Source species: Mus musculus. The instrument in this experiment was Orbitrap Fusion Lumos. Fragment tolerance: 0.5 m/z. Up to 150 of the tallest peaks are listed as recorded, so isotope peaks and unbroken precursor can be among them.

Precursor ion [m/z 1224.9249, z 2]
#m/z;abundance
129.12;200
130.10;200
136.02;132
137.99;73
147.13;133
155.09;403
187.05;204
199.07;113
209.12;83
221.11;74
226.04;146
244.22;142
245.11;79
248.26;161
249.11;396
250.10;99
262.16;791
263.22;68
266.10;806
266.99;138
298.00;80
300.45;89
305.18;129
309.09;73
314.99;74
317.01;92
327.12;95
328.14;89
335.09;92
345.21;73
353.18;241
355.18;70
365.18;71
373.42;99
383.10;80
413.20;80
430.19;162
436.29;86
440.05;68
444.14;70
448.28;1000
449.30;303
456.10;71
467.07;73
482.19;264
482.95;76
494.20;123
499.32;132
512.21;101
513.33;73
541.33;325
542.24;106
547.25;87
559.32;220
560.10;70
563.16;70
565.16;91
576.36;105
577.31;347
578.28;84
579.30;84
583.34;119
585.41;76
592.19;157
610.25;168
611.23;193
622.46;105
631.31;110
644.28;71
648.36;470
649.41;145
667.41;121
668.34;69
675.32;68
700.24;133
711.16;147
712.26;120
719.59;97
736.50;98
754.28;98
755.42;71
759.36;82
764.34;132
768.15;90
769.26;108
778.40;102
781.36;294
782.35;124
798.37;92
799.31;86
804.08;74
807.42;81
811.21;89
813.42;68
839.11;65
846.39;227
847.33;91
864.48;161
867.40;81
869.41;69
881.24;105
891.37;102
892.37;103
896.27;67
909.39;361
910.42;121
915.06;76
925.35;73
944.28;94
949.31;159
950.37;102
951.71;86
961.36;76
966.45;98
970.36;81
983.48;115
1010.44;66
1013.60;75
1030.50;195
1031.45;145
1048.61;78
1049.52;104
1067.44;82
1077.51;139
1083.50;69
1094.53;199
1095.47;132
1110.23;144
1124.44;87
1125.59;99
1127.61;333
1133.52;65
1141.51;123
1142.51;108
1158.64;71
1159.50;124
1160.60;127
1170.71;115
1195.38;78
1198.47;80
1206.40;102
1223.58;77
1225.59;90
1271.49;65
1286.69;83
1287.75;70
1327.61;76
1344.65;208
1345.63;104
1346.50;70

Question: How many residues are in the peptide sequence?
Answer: It contains 21 residues.

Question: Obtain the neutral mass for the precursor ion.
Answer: 2447.835 Da, obtained as 2 × (m/z − 1.00728).

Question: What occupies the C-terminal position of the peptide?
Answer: K, lysine.

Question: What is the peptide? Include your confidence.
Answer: HQSEQGNQGQES(+79.97)DS(+79.97)EAEGEDK (99%)

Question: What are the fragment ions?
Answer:
  129.12 y1-H2O
  130.10 y1-NH3
  147.13 y1
  249.11 b2-NH3
  262.16 y2
  266.10 b2
  335.09 b3-H2O
  353.18 b3
  430.19 y4-H2O
  448.28 y4
  449.30 y4 13C
  482.19 b4
  577.31 y5
  578.28 y5 13C
  592.19 b5-H2O
  610.25 b5
  631.31 y6-NH3
  648.36 y6
  649.41 y6 13C
  667.41 b6
  668.34 b6 13C
  759.36 y7-H2O
  764.34 b7-NH3
  781.36 b7
  782.35 b7 13C
  846.39 y8-H3PO4
  847.33 y8-H3PO4 13C
  891.37 b8-H2O
  892.37 b8-NH3
  909.39 b8
  910.42 b8 13C
  944.28 y8
  949.31 b9-NH3
  950.37 b9-NH3 13C
  961.36 y9-H3PO4
  966.45 b9
  1094.53 b10
  1095.47 b10 13C

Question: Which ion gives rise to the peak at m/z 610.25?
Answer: m/z: 610.25 | Ion: b5 | Description: the first 5 residues (HQSEQ), charge 1+